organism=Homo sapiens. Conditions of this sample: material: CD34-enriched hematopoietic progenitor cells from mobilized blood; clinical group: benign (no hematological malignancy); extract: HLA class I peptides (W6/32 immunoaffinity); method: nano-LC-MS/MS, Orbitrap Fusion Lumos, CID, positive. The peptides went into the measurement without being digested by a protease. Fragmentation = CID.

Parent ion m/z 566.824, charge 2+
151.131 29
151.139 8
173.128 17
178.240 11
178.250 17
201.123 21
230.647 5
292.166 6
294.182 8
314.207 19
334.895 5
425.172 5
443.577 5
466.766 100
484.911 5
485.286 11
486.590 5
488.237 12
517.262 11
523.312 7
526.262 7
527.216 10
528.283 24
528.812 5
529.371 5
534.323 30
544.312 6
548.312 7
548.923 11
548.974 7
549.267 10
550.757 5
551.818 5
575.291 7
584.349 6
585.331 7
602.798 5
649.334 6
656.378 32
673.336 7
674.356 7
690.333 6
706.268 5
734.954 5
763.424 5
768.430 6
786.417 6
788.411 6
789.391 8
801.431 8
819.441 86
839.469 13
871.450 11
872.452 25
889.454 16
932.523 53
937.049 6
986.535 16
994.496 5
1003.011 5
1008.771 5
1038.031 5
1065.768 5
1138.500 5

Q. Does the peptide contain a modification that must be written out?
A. No modifications to list.

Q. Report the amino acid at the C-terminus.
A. Lysine (K)

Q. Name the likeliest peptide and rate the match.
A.
1) SLLYKYAFK, probability 99%

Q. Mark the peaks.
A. y2 +FK = 294.18; y4 +YA = 528.28; y5 +K = 656.38; y6 +Y = 819.44; y7 +L = 932.52; y7++ = 466.77; y8++ +L = 523.31; b2 +SL = 201.12; b3 +L = 314.21; b6 +YKY = 768.43; b7 +A = 839.47; b8 +F = 986.54; a2 = 173.13; int(YK) = 292.17

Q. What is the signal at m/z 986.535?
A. You are looking at b8 at m/z 986.535, which corresponds to the first 8 residues (SLLYKYAF), charge 1+.

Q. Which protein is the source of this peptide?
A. Fanconi anemia group D2 protein (FANCD2, Q9BXW9), residues 455 to 463.

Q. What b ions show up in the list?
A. b2, b3, b6, b7 and b8.